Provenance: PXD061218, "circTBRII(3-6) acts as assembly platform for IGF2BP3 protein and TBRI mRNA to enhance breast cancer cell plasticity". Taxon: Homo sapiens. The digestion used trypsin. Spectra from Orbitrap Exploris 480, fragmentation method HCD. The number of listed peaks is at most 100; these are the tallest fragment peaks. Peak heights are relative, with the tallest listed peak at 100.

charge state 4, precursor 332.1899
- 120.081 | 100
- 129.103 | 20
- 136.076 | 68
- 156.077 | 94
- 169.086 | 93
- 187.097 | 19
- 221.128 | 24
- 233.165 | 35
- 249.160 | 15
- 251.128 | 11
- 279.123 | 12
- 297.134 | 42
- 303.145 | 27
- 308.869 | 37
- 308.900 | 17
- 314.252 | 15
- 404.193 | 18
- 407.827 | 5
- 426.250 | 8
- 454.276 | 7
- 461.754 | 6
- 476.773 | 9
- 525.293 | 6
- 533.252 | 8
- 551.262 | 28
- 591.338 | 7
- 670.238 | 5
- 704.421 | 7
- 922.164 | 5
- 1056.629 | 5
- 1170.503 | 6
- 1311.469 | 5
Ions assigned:
  454.276 y4
  591.338 y5 +H
  704.421 y6 +L
  426.250 y7++ +F
  476.773 y8++ +T
  525.293 y9++ +P
  129.103 y1-H2O
  249.160 a2
  120.081 Imm-F
  136.076 Imm-Y
Peptide call: IYPTFLHLHGK, confident, 99%
Formula: C65H96N16O14
Theoretical neutral mass: 1324.7292 Da
Precursor mass error: +1.0 ppm
Bond coverage: 6 of 10
Taxon: Homo sapiens
Residues whose order the peaks leave open: I1-Y2, L8-K11